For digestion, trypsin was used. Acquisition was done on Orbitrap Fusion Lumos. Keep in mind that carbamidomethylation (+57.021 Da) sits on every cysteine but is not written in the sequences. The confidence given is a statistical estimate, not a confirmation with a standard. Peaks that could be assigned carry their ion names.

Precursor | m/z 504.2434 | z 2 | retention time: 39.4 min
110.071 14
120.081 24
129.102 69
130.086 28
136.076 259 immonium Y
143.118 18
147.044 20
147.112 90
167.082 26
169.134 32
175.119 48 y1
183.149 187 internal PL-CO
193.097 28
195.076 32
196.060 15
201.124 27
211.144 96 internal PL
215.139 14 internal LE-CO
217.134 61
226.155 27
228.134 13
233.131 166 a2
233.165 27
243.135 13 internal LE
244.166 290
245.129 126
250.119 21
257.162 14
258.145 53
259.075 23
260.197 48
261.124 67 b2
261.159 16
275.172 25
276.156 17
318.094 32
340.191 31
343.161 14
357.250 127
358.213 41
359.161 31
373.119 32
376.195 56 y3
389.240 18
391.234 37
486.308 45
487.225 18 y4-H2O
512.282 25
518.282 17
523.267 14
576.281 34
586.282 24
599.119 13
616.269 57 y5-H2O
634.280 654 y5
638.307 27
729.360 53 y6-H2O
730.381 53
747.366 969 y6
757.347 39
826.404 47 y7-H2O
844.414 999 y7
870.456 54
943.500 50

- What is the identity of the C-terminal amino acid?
  R (arginine).

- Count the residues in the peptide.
  8 amino acid residues.

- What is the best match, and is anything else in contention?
  YPLEENSR (0.99)

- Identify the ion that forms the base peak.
  m/z 844.414 represents y7, namely the last 7 residues (PLEENSR), charge 1+.